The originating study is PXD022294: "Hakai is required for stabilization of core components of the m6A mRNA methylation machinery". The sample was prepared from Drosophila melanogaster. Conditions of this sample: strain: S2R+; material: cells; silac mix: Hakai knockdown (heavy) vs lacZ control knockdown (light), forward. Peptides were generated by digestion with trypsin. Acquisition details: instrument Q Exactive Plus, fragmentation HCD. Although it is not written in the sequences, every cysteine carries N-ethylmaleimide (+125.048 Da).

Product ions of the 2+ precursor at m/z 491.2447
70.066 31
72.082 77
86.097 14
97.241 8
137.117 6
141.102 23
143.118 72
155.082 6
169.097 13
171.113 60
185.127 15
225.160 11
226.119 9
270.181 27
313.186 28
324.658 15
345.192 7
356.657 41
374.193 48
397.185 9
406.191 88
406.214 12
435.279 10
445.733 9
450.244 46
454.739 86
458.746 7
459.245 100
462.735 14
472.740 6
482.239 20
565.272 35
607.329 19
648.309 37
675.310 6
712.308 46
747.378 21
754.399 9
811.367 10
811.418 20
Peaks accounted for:
- 185.13: y1
- 313.19: y3
- 450.24: y4
- 565.27: y5
- 712.31: y6
- 356.66: y6²⁺
- 406.19: y7²⁺
- 462.74: y8²⁺
- 171.11: b2
- 270.18: b3
- 648.31: y6-CH4SO
- 324.66: y6-CH4SO²⁺
- 747.38: y7-CH4SO
- 374.19: y7-CH4SO²⁺
- 397.19: y7-H2O²⁺
- 143.12: a2
- 459.25: prec-CH4SO²⁺
- 482.24: prec-H2O²⁺
- 72.08: imm V
- 86.10: imm L/I
Rank 1: GLVM(+15.99)DHGAR(+10.01), probability 99%
Modifications: oxidation on M4 and a heavy SILAC label on R9; Monoisotopic mass: 980.4737 Da; Precursor mass error: +1.1 ppm; Bonds covered: 7 of 8; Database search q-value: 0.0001; Source protein: Chaperonin containing TCP1 subunit 6 (CCT6, Q9VXQ5); Observed mass: 980.475 Da; Stretches of unproven order: G7-A8